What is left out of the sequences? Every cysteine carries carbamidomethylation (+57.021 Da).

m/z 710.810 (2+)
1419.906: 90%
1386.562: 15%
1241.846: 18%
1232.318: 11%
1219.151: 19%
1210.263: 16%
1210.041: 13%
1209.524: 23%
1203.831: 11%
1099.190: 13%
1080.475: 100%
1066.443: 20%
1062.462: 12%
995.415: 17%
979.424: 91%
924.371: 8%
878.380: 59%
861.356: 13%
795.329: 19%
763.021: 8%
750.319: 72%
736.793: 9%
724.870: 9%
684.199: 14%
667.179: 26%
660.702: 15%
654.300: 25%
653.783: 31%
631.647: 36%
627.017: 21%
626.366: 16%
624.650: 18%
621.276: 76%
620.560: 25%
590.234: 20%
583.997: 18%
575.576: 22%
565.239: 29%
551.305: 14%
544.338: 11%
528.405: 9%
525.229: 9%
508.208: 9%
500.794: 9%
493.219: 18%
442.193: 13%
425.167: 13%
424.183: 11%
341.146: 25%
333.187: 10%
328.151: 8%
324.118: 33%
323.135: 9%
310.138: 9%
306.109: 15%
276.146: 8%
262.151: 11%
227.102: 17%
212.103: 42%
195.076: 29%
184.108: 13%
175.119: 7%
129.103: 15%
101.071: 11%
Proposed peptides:
  NPETTQEGACASR (confidence 0.99)
Modifications: only the fixed ones
Elemental formula: C54H89N19O24S
Calculated mass: 1419.6049 Da
Explained intensity: 53%
Backbone bonds with an ion: 11 of 12
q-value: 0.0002
From protein: Palmitoyltransferase (Tb11.02.4090, Q385E7)
Location: 76-88
Measured neutral mass: 1419.605 Da
Order taken from the database: G8-A9
Interpreted peaks: y1+ 175.12, y2+ 262.15, y3+ 333.19, y4+ 493.22, y6+ 621.28, y7+ 750.32, y8+ 878.38, y9+ 979.42, y10+ 1080.48, y11+ 1209.52, y12++ 653.78, b2+ 212.10, b3+ 341.15, b4+ 442.19, y8-NH3+ 861.36, y10-H2O+ 1062.46, b2-NH3+ 195.08, b3-H2O+ 323.14, b3-NH3+ 324.12, b4-H2O+ 424.18, b4-NH3+ 425.17, b5-H2O+ 525.23, a2+ 184.11, int(PE) 227.10, int(PET-H2O) 310.14, int(PET) 328.15, Q immonium 101.07

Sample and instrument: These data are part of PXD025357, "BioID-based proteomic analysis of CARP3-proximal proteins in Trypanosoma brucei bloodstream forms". The specimen is from Trypanosoma brucei. Sample conditions: material: cells; time: bloodstream form. The digesting enzyme was trypsin. MS/MS acquired on Q Exactive. Multiply charged fragments may be listed at their singly charged m/z, since the data were charge-deconvoluted.